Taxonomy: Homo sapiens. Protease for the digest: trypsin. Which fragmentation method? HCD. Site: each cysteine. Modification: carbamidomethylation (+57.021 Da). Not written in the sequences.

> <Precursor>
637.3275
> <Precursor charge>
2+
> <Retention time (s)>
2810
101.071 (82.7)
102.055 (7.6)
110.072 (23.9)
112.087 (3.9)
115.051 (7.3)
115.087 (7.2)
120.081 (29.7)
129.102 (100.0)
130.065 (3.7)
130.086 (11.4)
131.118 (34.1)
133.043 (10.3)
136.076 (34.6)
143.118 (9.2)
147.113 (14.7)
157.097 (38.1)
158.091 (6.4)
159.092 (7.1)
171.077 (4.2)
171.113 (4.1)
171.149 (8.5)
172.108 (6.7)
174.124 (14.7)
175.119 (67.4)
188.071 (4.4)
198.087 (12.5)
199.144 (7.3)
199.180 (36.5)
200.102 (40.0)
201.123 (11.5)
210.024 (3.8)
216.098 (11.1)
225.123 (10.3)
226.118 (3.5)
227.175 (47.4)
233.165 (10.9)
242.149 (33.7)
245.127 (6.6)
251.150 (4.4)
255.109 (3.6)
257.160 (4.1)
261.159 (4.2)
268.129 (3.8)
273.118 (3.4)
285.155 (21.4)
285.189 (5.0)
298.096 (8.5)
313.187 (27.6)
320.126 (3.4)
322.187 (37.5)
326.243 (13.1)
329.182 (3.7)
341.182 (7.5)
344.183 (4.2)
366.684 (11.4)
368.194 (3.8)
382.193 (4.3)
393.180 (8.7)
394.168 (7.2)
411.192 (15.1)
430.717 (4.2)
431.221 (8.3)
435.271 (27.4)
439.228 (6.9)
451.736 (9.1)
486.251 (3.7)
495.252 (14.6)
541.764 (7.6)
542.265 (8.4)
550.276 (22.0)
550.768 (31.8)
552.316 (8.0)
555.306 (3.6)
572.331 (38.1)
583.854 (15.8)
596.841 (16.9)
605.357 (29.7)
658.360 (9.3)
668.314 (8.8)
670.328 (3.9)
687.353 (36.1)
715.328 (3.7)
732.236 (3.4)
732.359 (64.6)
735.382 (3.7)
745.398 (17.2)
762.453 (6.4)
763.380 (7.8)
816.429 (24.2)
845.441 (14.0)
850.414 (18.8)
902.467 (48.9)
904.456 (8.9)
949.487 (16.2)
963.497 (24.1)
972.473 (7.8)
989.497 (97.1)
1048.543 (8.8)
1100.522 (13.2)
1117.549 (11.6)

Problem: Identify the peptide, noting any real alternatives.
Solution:
1. (+43.01)-LQSGICHLFR, near certain, 99%

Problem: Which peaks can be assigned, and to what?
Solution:
Imm-Q 101.071
Imm-H 110.072
Imm-R-NH3 112.087
Imm-F 120.081
a1 129.102
Imm-C(cam) 133.043
internal-GI-CO 143.118
b1 157.097
y1-NH3 158.091
internal-GI 171.113
y1 175.119
internal-QS-H2O 198.087
internal-QS 216.098
internal-LF-CO 233.165
internal-HL 251.150
internal-QSG-H2O 255.109
a2 257.160
internal-LF 261.159
b2-NH3 268.129
internal-QSG 273.118
b2 285.155
internal-CH 298.096
y2 322.187
y5(2+) 366.684
y3 435.271
y7(2+) 451.736
y8-H2O(2+) 486.251
y8(2+) 495.252
b9(2+) 550.276
y9-NH3(2+) 550.768
y4-NH3 555.306
y4 572.331
y5-NH3 715.328
y5 732.359
y6 845.441
y7 902.467
y8-NH3 972.473
y8 989.497
y9-NH3 1100.522
y9 1117.549

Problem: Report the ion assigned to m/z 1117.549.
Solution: The ion y9 gives the peak at m/z 1117.549; it corresponds to the last 9 residues (QSGICHLFR), charge 1+.

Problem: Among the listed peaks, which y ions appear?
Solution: y1, y2, y3, y4, y5, y6, y7, y8 and y9.

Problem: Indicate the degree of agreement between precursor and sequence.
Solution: The m/z should be 637.3271 in theory, so the error is +0.6 ppm.